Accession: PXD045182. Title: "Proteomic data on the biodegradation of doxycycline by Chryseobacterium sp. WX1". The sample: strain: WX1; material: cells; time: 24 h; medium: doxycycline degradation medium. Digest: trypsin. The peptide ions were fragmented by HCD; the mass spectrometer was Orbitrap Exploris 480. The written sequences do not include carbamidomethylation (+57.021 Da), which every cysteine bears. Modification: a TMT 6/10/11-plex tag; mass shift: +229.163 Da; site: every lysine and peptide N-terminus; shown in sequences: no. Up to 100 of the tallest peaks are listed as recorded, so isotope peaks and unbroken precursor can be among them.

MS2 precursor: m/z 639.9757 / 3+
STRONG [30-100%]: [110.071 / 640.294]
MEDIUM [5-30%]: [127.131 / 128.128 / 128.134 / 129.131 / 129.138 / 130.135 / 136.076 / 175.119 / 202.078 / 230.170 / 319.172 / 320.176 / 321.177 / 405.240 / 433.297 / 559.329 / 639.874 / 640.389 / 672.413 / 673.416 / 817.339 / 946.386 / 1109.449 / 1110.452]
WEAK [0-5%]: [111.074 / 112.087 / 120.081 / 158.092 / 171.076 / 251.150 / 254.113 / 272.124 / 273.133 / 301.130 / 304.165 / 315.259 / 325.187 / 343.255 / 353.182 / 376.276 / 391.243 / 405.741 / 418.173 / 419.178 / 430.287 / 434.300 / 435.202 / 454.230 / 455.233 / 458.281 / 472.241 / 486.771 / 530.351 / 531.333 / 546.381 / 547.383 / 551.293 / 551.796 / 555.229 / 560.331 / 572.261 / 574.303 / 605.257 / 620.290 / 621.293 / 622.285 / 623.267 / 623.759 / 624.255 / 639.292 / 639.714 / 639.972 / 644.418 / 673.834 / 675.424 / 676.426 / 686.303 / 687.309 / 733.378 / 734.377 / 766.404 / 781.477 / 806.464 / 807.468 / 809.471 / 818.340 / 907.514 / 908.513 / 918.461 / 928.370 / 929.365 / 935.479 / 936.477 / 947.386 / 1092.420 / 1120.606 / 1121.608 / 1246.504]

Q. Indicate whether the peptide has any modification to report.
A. No modifications to list.

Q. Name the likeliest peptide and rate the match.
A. ISELHYEMNHMER - 99%

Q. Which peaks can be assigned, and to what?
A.
110.071	imm. H
672.413	b4
559.329	b3
1109.449	y8
946.386	y7
129.131	tag reporter
175.119	y1
405.240	b5++
129.138	tag reporter
130.135	tag reporter
128.134	tag reporter
128.128	tag reporter
230.170	whole tag
817.339	y6
127.131	tag reporter
136.076	imm. Y
673.416	b4 13C
1110.452	y8 13C
644.418	a4
551.293	b7++
686.303	y5
947.386	y7 13C
639.972	p+++
809.471	b5
560.331	b3 13C
531.333	a3
572.261	y4
435.202	y3
158.092	y1-NH3
343.255	b1
430.287	b2
405.741	b5++ 13C
111.074	imm. H 13C
623.759	y9++
486.771	b6++
1092.420	y8-NH3
551.796	b7++ 13C
929.365	y7-NH3
673.834	b9++
818.340	y6 13C
301.130	int(HY)
555.229	y8++
315.259	a1
624.255	y9++ 13C
928.370	y7-H2O
1246.504	y9
304.165	y2
251.150	int(LH)
112.087	imm. R-NH3
418.173	y3-NH3
781.477	a5
687.309	y5 13C
273.133	int(HY-CO)

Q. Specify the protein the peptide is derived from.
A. Nicotinate phosphoribosyltransferase (pncB, A0A0N0IV93, Chryseobacterium indologenes), residues 128 to 140.

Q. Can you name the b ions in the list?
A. b1, b2, b3, b4, b5, b6, b7 and b9.